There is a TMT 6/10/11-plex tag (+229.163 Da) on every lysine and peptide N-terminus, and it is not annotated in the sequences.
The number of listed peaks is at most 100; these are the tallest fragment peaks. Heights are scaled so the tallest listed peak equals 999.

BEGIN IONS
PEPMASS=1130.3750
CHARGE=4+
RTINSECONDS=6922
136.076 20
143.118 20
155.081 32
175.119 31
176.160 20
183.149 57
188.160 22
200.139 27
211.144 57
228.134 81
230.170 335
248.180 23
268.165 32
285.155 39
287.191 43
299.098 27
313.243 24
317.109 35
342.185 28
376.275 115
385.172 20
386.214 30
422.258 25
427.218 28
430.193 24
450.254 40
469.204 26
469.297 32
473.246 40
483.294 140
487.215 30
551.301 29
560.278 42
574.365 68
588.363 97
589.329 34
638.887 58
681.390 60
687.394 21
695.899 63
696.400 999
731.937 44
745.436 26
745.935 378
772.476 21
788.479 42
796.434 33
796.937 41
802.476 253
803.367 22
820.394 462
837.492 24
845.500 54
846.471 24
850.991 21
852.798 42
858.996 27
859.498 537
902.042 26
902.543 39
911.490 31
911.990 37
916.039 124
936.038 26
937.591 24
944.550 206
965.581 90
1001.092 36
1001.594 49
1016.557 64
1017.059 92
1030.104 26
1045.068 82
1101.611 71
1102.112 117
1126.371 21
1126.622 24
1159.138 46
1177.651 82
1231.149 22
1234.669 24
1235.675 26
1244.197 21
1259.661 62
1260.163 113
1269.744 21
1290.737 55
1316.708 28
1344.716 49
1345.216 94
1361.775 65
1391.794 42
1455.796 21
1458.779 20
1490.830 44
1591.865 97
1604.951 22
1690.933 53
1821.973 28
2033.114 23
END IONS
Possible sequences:
- GYTGKPITDVINIGIGGSDLGPLMVTEALKPYSSGGPR - 99%
Modified residues: only the fixed ones
Chemical formula: C194[13C]12H336N47[15N]3O60S
Bond coverage: 28 of 37
Source protein: Glucose-6-phosphate isomerase (GPI, A0A9L0SXU9)
Location: 231-268
Protein's organism: Equus caballus
Marked peaks: {"y_1+ +R": 175.119, "y_4+ +GGP": 386.214, "y_5+ +S": 473.246, "y_6+ +S": 560.278, "y_8+ +PY": 820.394, "y_9+ +K": 1177.651, "y_9++": 589.329, "y_10+ +L": 1290.737, "y_11+ +A": 1361.775, "y_11++": 681.390, "y_13+ +TE": 1591.865, "y_13++": 796.434, "y_14+ +V": 1690.933, "y_15+ +M": 1821.973, "y_15++": 911.490, "y_17++ +PL": 1016.557, "y_18++ +G": 1045.068, "y_22++": 1231.149, "y_23++ +G": 1259.661, "y_25++ +GI": 1344.716, "b_1+ +G": 287.191, "b_2+ +Y": 450.254, "b_3+ +T": 551.301, "b_5+ +GK": 965.581, "b_5++": 483.294, "b_7++ +PI": 588.363, "b_8++ +T": 638.887, "b_9+ +D": 1391.794, "b_9++": 696.400, "b_10++ +V": 745.935, "b_11++ +I": 802.476, "b_12++ +N": 859.498, "b_13++ +I": 916.039, "b_14++ +G": 944.550, "b_15++ +I": 1001.092, "b_19++": 1159.138, "b_21++ +LG": 1244.197, "y_8-NH3+": 803.367, "b_9-H2O++": 687.394, "b_12-NH3++": 850.991, "b_14-NH3++": 936.038, "b_21-NH3++": 1235.675, "b_25-NH3++": 1455.796, "a_2+": 422.258, "a_5+": 937.591, "GP internal": 155.081, "PI-CO internal": 183.149, "IN-CO internal": 200.139, "PI internal": 211.144, "IN internal": 228.134, "LGP internal": 268.165, "NIG internal": 285.155, "GGSD internal": 317.109, "PLM internal": 342.185, "PITD internal": 427.218, "immonium Y": 136.076, "cleaved tag": 230.170, "y_13++ 13C": 796.937, "y_15++ 13C": 911.990, "b_15++ 13C": 1001.594, "y_17++ 13C": 1017.059, "y_23++ 13C": 1260.163, "y_25++ 13C": 1345.216}

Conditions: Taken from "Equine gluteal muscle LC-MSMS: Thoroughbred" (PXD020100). Sample source (organism): Equus caballus. The sample: strain: Thoroughbred; material: gluteus medius muscle; mixed groups: 5 RER-susceptible and 5 control horses in one TMT11 multiplex. Digestion was done with trypsin. Run on Q Exactive HF.